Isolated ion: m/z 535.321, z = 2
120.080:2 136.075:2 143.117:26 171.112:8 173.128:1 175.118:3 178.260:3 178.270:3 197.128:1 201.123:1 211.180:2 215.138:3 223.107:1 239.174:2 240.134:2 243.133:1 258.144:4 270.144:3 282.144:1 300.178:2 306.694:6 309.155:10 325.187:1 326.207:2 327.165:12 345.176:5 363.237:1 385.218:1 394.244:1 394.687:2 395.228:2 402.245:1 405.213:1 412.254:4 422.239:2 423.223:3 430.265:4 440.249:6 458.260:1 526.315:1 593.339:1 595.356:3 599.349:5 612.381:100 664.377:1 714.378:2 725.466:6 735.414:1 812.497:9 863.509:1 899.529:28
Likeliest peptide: GISSIPINLR (confidence 99%)
PTMs: none
Molecular formula: C47H84N14O14
Calculated monoisotopic mass: 1068.6291 Da
Bonds covered: 6 of 9
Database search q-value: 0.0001
Protein: Dynamin-3 (DNM3, A0A8I5R9K4)
Order not shown by the fragments: G1-I2, P6-I7, N8-L9
Annotated peaks: y1 +R (175.118); y3 +NL (402.245); y5 +PI (612.381); y5 2+ (306.694); y6 +I (725.466); y6 2+ (363.237); y7 +S (812.497); y8 +S (899.529); b2 +GI (171.112); b3 +S (258.144); b4 +S (345.176); b5 +I (458.260); y3-NH3 (385.218); y5-NH3 (595.356); b3-H2O (240.134); b4-H2O (327.165); b5-H2O (440.249); a2 (143.117); a5 (430.265); precursor-H2O 2+ (526.315); int. IS-CO (173.128); int. IS (201.123); int. PIN (325.187)

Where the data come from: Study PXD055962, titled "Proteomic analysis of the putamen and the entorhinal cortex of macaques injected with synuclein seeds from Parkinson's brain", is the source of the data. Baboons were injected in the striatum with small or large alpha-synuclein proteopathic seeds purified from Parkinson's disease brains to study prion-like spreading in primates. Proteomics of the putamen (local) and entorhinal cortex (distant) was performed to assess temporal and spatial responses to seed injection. Sample conditions: organism: Papio (baboon). Protein cleavage by trypsin. Note that the data were acquired on Orbitrap Fusion Lumos with HCD fragmentation.